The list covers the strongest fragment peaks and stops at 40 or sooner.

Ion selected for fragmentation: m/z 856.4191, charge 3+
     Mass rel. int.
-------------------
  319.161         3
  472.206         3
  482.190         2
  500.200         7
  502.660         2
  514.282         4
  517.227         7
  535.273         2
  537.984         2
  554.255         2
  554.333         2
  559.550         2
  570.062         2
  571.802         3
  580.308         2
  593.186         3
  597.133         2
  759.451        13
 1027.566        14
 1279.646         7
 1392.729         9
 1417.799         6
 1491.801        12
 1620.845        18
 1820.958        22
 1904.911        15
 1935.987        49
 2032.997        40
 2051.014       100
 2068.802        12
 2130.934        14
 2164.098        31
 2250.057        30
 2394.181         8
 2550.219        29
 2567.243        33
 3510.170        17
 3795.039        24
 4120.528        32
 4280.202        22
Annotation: y3 (319.161), y9 (1027.566), y9^2 (514.282), y10^2 (571.802), y11 (1279.646), y12 (1392.729), y13 (1491.801), y14 (1620.845), y16 (1820.958), y17 (1935.987), y18 (2051.014), y19 (2164.098), b5 (517.227), y18-H2O (2032.997), b5-NH3 (500.200), p (2567.243)
Best match: SSDNLDDSIEVIHDRPVQIDGDK (prob. 99%)
Mods: none
Formula: C106H171N31O43
Species: Clostridioides difficile
Neutral mass: 2566.235 Da

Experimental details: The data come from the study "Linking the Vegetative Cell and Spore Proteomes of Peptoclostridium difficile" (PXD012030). The sample derives from Clostridioides difficile 630. Experimental condition: strain: 630; method: 15N metabolic labelling; ZIC-HILIC fractionation; nanoLC FT-ICR MS/MS. Proteins were subjected to digestion with trypsin.